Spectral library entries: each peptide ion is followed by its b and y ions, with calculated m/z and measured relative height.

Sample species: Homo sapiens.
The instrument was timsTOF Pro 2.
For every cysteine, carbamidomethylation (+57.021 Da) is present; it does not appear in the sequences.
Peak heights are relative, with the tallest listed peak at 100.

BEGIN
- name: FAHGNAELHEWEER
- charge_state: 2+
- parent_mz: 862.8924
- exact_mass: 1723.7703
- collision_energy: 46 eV
304.1616/78 y2
356.1717/100 b3
413.1932/76 b4
433.2041/49 y3
527.2361/55 b5
598.2732/30 b6
619.2834/85 y4
727.3158/63 b7
748.3260/81 y5
885.3849/50 y6
977.4588/60 b9
998.4690/34 y7
1106.5013/55 b10
1127.5116/61 y8
1198.5487/58 y9
1312.5917/32 y10
1369.6132/62 y11
END

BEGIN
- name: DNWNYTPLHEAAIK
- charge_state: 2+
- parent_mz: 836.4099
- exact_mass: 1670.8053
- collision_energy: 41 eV
230.0771/36 b2
416.1565/72 b3
668.3726/42 y6
693.2627/100 b5
781.4567/58 y7
794.3104/40 b6
878.5094/16 y8
979.5571/13 y9
1141.5061/67 b9
1142.6205/66 y10
1256.6633/52 y11
1412.6229/23 b12
1442.7427/38 y12
END

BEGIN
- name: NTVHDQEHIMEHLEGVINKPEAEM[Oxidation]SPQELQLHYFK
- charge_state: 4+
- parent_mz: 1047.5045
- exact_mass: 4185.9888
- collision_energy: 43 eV
481.2097/91 b8^2
567.2521/44 b5
594.3035/72 y4
736.3228/94 b12^2
835.4461/46 y6
857.3861/75 b14^2
933.4406/90 y15^2
1048.9945/84 b18^2
1113.0420/100 b19^2
1159.5779/85 y19^2
1209.1121/67 y20^2
END

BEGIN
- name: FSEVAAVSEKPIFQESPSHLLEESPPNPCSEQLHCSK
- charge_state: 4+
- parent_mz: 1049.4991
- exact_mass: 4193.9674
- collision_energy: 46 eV
364.1503/27 b3
463.2187/28 b4
531.2344/28 y4
534.2559/50 b5
605.2930/4 b6
623.2712/100 y10^2
644.3185/30 y5
704.3614/44 b7
728.8190/24 y12^2
777.3454/53 y13^2
820.8614/30 y14^2
875.4384/46 b16^2
901.4196/29 y7
988.4517/27 y8
1006.4460/43 y17^2
1092.5522/32 b20^2
1148.4823/19 y9
1245.5350/32 y10
1258.6677/24 b12
1278.1368/38 b23^2
1321.6528/28 b24^2
1359.5780/15 y11
END

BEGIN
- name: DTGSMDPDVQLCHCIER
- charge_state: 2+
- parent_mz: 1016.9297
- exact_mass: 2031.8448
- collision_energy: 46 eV
417.2456/88 y3
577.2762/70 y4
607.2028/79 b6
714.3351/84 y5
874.3658/55 y6
918.3510/100 b9
END

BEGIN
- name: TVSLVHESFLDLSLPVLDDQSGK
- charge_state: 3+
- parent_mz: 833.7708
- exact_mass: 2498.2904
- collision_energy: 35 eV
479.7456/57 y9^2
536.2877/23 y10^2
614.8140/89 b11^2
649.2787/19 y6
671.3561/100 b12^2
762.3629/31 y7
861.4312/27 y8
958.4840/77 y9
1000.5022/20 y18^2
1071.5681/15 y10
1158.6001/46 y11
1228.6208/29 b11
1428.7369/9 b13
END

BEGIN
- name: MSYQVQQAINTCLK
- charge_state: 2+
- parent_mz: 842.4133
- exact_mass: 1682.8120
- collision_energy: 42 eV
510.2017/82 b4
521.2752/100 y4
609.2701/83 b5
748.4022/69 y6
819.4393/7 y7
865.3873/64 b7
947.4979/47 y8
1075.5564/66 y9
1174.6249/52 y10
END

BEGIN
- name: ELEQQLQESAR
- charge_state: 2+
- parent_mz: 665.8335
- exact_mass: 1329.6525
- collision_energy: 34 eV
333.1881/54 y3
372.1765/66 b3
462.2307/84 y4
590.2892/50 y5
628.2937/29 b5
703.3734/65 y6
741.3777/57 b6
831.4319/100 y7
869.4363/29 b7
959.4905/57 y8
1088.5331/33 y9
END

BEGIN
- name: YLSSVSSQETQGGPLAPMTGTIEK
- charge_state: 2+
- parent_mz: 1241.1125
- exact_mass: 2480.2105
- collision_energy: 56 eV
276.1554/42 y2
277.1547/84 b2
364.1867/35 b3
389.2395/38 y3
547.3086/26 y5
550.2871/53 b5
637.3192/38 b6
648.3563/46 y6
779.3968/54 y7
876.4495/100 y8
947.4866/57 y9
981.4524/33 b9
1082.5000/5 b10
1157.6235/36 y11
1210.5586/33 b11
1214.6449/39 y12
1271.6664/12 y13
1324.6016/42 b13
1605.7755/16 b16
END